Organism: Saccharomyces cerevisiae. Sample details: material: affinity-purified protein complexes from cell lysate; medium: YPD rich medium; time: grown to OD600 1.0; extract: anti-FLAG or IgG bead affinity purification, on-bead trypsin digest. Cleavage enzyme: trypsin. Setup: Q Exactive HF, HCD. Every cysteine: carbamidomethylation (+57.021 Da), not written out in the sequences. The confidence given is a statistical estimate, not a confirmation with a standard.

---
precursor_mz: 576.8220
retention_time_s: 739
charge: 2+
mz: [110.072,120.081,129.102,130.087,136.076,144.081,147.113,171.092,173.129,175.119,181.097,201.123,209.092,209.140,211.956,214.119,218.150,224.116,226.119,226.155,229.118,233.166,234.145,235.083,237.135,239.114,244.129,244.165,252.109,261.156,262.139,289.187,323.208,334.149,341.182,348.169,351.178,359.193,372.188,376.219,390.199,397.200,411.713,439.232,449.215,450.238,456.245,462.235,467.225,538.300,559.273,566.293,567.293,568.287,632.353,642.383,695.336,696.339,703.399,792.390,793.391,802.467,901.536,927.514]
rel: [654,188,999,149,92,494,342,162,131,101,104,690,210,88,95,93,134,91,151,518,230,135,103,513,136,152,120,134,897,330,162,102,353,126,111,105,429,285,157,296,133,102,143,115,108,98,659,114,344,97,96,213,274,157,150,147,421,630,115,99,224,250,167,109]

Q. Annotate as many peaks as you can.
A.
110.072	imm(H)
129.102	y1-H2O
130.087	y1-NH3
147.113	y1
224.116	a2
235.083	b2-NH3
244.129	y2-NH3
252.109	b2
261.156	y2
334.149	b3-NH3
351.178	b3
372.188	y3-H2O
390.199	y3
632.353	b6-H2O
703.399	y6
802.467	y7
901.536	y8

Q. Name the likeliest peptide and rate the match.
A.
1. NHVVSLIENK, 0.99

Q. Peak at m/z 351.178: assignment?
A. That's b3 at m/z 351.178, in other words the first 3 residues (NHV), charge 1+.